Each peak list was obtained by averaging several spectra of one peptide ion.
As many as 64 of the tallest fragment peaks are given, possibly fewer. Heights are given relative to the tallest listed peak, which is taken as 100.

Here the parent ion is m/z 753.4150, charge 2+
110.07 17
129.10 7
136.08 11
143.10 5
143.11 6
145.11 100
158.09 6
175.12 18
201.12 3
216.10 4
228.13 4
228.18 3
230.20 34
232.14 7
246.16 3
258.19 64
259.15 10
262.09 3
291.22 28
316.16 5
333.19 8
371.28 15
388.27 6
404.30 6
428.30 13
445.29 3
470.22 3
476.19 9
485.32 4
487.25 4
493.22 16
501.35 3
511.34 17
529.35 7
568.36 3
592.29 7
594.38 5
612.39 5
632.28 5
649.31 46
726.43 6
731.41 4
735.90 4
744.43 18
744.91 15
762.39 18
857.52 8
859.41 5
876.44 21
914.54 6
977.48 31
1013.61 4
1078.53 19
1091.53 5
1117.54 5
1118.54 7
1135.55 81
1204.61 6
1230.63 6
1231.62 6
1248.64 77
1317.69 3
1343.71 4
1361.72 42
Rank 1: [iTRAQ4plex]-IIGTTNIGVC[Carbamidomethyl]TGR (prob. 99%)
Elemental formula: C60[13C]3H112N19[15N]O20S | Share of listed intensity explained: 77% | Backbone bonds with an ion: 12 of 12 | Residues the ladder does not order: none
What each peak is: 145.11 intact tag, 1135.55 y11, 1248.64 y12, 258.19 b1, 649.31 y6, 230.20 a1, 977.48 y9, 876.44 y8, 1078.53 y10, 744.43 b6, 762.39 y7, 175.12 y1, 511.34 b4-H2O, 493.22 y4, 371.28 b2, 428.30 b3, 476.19 y4-NH3, 857.52 b7, 333.19 y3, 529.35 b4, 232.14 y2, 1118.54 y11-NH3, 592.29 y5, 158.09 y1-NH3, 1231.62 y12-NH3, 914.54 b8, 726.43 b6-H2O, 1230.63 y12-H2O, 632.28 y6-NH3, 1117.54 y11-H2O, 612.39 b5-H2O, 859.41 y8-NH3, 316.16 y3-NH3, 216.10 int. TN, 228.13 int. NI, 1013.61 b9, 262.09 int. C[Carbamidomethyl]T, 501.35 a4

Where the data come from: Material from Plasmodium falciparum was analysed. Precursor fragmentation: HCD.